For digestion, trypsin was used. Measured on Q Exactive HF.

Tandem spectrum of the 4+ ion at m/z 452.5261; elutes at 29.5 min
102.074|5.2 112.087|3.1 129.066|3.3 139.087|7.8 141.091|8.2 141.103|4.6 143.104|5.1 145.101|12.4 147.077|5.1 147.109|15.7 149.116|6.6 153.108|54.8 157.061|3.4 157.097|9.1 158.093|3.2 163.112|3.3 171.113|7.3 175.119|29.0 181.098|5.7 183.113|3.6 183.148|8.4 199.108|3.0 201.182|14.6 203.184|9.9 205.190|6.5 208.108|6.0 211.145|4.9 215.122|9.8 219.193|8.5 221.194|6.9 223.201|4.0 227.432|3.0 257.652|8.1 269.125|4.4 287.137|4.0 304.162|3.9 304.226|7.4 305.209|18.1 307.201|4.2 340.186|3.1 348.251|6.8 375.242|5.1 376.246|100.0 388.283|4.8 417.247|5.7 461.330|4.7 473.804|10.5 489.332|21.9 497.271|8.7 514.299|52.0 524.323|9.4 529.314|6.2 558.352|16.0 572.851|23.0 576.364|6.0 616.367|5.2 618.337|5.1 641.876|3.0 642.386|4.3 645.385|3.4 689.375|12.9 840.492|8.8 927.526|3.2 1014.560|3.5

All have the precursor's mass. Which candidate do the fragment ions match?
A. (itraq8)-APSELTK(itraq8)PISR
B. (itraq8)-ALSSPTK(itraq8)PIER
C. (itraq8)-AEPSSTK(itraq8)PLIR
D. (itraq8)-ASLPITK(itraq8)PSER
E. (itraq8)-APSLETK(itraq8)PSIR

(itraq8)-ALSSPTK(itraq8)PIER, candidate B. Ion matches (b and y): 4 for A, 12 for B, 3 for C, 5 for D and 3 for E.

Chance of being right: 99%
Peak identities:
112.087,imm. R-17
158.093,y1-17
171.113,internal PT-28
175.119,y1
181.098,internal PT-18
183.148,internal PI-28
199.108,internal PT
211.145,internal PI
257.652,y4(2+)
287.137,y2-17
304.162,y2
340.186,internal PIE
348.251,a1
376.246,b1
417.247,y3
461.330,a2
473.804,y5(2+)
489.332,b2
497.271,y4-17
514.299,y4
524.323,y6(2+)
558.352,b3-18
572.851,y7(2+)
576.364,b3
616.367,y8(2+)
645.385,b4-18